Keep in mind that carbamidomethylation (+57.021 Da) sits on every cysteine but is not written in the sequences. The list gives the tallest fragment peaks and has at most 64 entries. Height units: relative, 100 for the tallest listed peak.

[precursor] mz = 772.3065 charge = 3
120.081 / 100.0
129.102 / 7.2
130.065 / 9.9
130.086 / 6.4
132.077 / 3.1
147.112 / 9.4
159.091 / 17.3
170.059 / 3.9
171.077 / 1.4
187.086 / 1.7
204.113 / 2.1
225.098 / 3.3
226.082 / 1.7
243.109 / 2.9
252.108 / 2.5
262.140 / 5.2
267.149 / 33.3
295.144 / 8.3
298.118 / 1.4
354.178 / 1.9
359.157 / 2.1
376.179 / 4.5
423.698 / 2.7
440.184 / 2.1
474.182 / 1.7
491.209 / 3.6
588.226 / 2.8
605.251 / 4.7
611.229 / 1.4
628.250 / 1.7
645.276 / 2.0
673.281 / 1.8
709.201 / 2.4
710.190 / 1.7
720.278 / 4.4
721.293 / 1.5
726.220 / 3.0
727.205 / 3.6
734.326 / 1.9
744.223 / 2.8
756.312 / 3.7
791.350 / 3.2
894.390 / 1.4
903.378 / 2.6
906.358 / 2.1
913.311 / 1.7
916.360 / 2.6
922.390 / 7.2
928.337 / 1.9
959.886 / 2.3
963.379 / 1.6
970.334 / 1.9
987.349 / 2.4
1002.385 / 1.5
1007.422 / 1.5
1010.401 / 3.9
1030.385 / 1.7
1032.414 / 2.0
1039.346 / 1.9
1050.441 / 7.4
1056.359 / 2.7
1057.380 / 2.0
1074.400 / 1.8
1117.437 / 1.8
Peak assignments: none made
Shortlist: no peptide assigned

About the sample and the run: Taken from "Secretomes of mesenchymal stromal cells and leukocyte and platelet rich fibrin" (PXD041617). Source organism: Homo sapiens. Conditions of this sample: material: L-PRF conditioned medium; extract: conditioned medium, 3 kDa ultrafiltration. Digestion of the proteins employed trypsin. MS instrument: LTQ Orbitrap Elite | fragmentation: HCD.